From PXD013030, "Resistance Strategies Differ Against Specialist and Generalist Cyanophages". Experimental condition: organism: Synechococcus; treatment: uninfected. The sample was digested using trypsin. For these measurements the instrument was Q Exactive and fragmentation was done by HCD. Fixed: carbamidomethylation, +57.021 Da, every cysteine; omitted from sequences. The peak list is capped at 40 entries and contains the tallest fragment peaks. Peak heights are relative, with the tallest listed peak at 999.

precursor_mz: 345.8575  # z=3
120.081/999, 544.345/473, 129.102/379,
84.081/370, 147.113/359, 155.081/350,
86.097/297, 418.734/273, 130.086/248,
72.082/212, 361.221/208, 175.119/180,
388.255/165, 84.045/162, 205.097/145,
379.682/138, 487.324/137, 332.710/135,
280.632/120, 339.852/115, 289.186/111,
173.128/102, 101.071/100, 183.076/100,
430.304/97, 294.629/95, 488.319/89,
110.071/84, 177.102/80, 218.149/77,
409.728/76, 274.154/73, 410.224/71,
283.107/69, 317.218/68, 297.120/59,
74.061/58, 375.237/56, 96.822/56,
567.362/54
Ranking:
1) QAN(+0.98)GPHLGIK (98%)
Chemical formula: C45H74N14O14
Error: -0.2 ppm
Intensity explained: 49%
Bond coverage: 7 of 9
Fragment annotation:
120.081/999 unknown, 544.345/473 unknown, 129.102/379 y1-H2O,
84.081/370 imm K-NH3, 147.113/359 y1, 155.081/350 unknown,
86.097/297 imm L/I, 418.734/273 y8++, 130.086/248 y1-NH3,
72.082/212 unknown, 361.221/208 y7++, 175.119/180 unknown,
388.255/165 unknown, 84.045/162 imm Q-NH3, 205.097/145 unknown,
379.682/138 b8-H2O++, 487.324/137 unknown, 332.710/135 y6++,
280.632/120 unknown, 339.852/115 p-H2O+++, 289.186/111 unknown,
173.128/102 unknown, 101.071/100 a1, 183.076/100 b2-NH3,
430.304/97 y4, 294.629/95 b6-H2O++, 488.319/89 unknown,
110.071/84 imm H, 177.102/80 unknown, 218.149/77 unknown,
409.728/76 unknown, 274.154/73 unknown, 410.224/71 y8-NH3++,
283.107/69 unknown, 317.218/68 y3, 297.120/59 b3-H2O,
74.061/58 y1++, 375.237/56 unknown, 96.822/56 unknown,
567.362/54 y5